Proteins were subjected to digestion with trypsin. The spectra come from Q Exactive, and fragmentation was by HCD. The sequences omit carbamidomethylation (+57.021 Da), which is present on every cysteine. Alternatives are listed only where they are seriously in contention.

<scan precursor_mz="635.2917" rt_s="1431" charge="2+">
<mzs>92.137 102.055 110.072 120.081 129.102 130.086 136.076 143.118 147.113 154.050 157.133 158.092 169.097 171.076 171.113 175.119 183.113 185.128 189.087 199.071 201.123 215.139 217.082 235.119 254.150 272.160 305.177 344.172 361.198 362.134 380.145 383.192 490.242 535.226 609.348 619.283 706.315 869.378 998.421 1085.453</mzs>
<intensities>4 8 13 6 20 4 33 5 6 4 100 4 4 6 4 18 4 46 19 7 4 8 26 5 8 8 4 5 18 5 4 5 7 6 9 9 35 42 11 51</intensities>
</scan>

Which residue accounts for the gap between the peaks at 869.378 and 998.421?
The spacing of 129.043 matches glutamate (E), whose residue mass is 129.043.

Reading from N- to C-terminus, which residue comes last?
That is arginine (R).

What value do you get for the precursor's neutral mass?
From (m/z − 1.00728) × 2 we get 1268.569 Da.

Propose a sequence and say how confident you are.
ALSEYSEEWR
Confidence in the match: 99%

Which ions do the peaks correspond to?
102.055	imm E
136.076	imm Y
157.133	a2
158.092	y1-17
175.119	y1
183.113	int. LS-18
185.128	b2
189.087	int. SE-28
199.071	int. SE-18
201.123	int. LS
217.082	int. SE
254.150	b3-18
272.160	b3
344.172	y2-17
361.198	y2
362.134	int. SEY-18
380.145	int. SEY
383.192	b4-18
490.242	y3
619.283	y4
706.315	y5
869.378	y6
998.421	y7
1085.453	y8